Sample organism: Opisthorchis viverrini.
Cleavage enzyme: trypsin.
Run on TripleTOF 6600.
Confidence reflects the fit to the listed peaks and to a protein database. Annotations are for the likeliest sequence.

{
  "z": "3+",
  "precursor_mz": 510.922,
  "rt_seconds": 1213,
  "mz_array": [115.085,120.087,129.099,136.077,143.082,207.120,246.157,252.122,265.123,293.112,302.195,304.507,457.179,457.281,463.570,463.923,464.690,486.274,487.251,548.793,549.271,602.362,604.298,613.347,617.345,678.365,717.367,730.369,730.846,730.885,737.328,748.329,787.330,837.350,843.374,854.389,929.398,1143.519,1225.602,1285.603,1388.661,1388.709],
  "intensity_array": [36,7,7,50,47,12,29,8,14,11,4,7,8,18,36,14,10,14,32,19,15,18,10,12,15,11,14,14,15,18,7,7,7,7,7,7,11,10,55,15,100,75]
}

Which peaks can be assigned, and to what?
{"246.157": "y2+", "602.362": "y5+", "548.793": "y9++", "1225.602": "y10+", "1388.661": "y11+", "730.369": "y12++", "143.082": "b2+", "929.398": "b8+", "1285.603": "b11+", "604.298": "y10-H2O++", "115.085": "a2+", "293.112": "YE internal", "136.077": "Y immonium"}

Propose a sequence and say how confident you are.
AAYEELHDLKDAR
Conf.: 0.95

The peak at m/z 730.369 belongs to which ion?
You are looking at y12++ at m/z 730.369, which corresponds to the last 12 residues (AYEELHDLKDAR), charge 2+.